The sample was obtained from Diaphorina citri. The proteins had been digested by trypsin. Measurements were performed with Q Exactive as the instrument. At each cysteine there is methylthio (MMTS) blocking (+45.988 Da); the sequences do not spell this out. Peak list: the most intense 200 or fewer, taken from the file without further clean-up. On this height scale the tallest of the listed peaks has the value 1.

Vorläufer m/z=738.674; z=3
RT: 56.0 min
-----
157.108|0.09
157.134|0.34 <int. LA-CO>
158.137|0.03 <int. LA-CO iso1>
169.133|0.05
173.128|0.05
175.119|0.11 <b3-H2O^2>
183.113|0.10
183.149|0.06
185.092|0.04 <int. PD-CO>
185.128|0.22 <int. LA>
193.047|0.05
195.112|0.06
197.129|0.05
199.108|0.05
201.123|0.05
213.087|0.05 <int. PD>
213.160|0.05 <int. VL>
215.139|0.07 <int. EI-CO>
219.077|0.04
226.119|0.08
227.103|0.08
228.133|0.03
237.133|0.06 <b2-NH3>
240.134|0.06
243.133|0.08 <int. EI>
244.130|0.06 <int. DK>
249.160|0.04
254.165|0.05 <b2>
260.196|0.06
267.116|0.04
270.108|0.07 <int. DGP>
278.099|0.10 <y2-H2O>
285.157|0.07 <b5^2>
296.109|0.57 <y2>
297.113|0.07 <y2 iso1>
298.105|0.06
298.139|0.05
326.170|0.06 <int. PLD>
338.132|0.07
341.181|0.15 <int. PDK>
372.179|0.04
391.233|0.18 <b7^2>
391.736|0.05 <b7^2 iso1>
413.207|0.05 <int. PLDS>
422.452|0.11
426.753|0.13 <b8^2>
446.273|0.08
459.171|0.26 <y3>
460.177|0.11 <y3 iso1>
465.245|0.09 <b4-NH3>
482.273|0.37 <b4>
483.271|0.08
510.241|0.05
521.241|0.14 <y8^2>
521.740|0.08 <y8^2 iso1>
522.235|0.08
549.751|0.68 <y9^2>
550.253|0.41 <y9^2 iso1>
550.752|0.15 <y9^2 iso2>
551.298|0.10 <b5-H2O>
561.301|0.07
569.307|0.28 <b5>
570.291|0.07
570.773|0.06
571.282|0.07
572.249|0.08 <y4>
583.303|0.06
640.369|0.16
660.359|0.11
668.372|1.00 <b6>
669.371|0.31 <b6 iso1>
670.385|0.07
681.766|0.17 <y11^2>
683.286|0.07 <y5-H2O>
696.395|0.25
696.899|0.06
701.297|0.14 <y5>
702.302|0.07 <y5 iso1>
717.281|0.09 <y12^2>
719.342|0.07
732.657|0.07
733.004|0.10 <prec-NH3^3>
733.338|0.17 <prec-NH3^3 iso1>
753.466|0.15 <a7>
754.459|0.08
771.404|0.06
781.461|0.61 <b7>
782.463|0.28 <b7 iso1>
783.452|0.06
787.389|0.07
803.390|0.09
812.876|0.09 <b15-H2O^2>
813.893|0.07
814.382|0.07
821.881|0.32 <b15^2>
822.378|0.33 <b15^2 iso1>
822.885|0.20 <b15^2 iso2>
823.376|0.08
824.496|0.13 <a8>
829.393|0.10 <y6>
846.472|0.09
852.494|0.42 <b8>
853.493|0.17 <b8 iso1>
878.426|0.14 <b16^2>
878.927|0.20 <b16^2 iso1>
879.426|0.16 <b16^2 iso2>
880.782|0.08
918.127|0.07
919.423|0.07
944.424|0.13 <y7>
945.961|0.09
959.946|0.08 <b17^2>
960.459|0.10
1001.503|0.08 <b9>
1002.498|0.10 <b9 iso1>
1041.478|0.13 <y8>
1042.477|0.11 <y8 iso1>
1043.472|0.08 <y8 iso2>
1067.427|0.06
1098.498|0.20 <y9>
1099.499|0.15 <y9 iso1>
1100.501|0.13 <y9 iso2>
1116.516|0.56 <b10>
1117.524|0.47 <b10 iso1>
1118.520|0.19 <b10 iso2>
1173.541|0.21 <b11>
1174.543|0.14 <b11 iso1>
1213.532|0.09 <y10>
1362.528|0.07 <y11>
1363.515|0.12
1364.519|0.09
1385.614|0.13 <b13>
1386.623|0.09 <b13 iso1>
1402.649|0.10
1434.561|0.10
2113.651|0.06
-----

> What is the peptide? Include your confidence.
RPLDSVLACDGPDKEIYCK (0.99)